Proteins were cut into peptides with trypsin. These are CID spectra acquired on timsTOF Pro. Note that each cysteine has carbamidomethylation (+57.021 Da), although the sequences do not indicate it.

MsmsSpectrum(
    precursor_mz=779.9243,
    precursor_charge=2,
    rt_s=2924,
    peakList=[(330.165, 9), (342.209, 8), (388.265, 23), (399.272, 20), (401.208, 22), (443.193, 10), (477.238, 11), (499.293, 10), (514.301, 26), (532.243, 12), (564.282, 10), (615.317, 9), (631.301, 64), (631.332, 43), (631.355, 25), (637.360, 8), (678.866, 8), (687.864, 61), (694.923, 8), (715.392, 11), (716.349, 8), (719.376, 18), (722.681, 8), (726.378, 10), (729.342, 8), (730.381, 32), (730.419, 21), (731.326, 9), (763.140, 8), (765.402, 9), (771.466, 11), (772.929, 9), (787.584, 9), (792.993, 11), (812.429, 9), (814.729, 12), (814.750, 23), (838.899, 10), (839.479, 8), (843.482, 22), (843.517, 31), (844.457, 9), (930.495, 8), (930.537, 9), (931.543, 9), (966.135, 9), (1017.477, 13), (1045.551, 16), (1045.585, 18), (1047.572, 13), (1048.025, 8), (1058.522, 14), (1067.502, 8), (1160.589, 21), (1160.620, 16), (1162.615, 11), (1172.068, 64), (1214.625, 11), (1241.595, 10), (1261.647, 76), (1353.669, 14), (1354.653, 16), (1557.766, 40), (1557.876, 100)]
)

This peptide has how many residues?
The peptide has 15 residues.

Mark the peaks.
{"y4": 388.265, "y6": 631.332, "y7": 730.419, "y8": 843.482, "y9": 930.537, "y10": 1045.551, "y11": 1160.589, "y12": 1261.647, "y13(2+)": 687.864, "b5": 514.301, "b7": 716.349, "y5-NH3": 499.293, "y13-H2O(2+)": 678.866, "internal-LTD": 330.165, "internal-ALTD": 401.208, "y9 iso1": 931.543}

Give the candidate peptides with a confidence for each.
IALTDN[+0.9840]SIVDQALGK
Chance of being right: 0.99

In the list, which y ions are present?
y4, y6, y7, y8, y9, y10, y11, y12 and y13.

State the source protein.
Large ribosomal subunit protein uL30x (RPL7C, P60039), residues 161 to 175; it is shared, with other genes numbering 1.

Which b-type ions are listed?
b5 and b7.

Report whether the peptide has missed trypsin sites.
Count: 0.